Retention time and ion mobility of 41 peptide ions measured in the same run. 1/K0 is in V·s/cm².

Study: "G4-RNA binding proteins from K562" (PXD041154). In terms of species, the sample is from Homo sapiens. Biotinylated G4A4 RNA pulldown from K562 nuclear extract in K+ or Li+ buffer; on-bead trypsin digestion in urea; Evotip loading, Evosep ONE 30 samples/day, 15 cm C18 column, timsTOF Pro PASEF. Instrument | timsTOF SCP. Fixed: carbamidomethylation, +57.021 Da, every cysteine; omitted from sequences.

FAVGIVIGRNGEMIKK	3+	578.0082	23.7	0.851
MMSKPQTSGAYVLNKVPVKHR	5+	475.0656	15.9	0.838
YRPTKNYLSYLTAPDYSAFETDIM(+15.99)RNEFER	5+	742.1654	35.7	0.979
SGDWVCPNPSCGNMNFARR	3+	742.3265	23.8	0.890
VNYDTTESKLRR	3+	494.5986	11.9	0.768
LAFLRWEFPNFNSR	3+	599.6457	40.8	0.808
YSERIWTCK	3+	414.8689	17.3	0.714
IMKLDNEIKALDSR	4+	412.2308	24.3	0.769
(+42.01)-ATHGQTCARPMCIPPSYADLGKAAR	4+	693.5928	22.1	0.959
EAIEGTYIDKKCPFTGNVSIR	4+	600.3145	23.4	0.904
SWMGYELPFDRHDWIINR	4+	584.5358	37.9	0.840
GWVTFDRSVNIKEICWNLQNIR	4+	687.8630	38.3	0.892
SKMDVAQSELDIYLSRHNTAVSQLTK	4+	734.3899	29.5	0.952
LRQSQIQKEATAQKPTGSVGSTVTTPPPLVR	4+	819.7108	18.4	1.030
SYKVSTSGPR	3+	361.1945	9.5	0.709
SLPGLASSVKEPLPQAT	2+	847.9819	27.6	1.103
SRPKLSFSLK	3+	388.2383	18.0	0.738
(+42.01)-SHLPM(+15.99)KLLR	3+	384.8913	18.2	0.738
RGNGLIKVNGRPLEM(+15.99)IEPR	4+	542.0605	19.0	0.872
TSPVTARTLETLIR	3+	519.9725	29.7	0.778
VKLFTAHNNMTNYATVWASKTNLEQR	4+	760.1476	28.5	1.037
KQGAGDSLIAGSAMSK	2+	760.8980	16.2	1.017
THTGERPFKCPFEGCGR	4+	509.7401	14.4	0.836
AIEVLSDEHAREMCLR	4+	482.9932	21.3	0.800
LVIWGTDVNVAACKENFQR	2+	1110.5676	31.8	1.262
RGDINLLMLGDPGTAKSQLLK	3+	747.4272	31.0	1.042
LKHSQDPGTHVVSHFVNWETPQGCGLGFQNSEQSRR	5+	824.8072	23.6	1.047
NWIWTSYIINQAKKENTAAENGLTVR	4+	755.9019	36.4	0.982
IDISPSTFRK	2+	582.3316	19.7	0.898
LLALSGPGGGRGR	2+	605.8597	16.6	0.949
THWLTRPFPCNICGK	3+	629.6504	23.2	0.860
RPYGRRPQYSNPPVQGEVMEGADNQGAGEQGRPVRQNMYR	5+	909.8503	16.3	1.040
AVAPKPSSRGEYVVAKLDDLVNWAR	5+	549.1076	34.0	0.898
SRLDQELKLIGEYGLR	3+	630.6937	34.0	0.905
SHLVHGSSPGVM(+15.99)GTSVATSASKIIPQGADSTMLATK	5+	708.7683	24.0	0.998
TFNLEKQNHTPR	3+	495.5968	12.1	0.793
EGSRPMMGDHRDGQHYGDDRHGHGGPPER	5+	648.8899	8.0	0.876
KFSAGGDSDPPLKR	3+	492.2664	11.5	0.787
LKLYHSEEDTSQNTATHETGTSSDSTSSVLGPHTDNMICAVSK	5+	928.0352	21.9	1.092
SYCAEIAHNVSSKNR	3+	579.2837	14.3	0.826
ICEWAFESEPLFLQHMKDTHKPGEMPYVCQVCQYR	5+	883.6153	33.7	1.021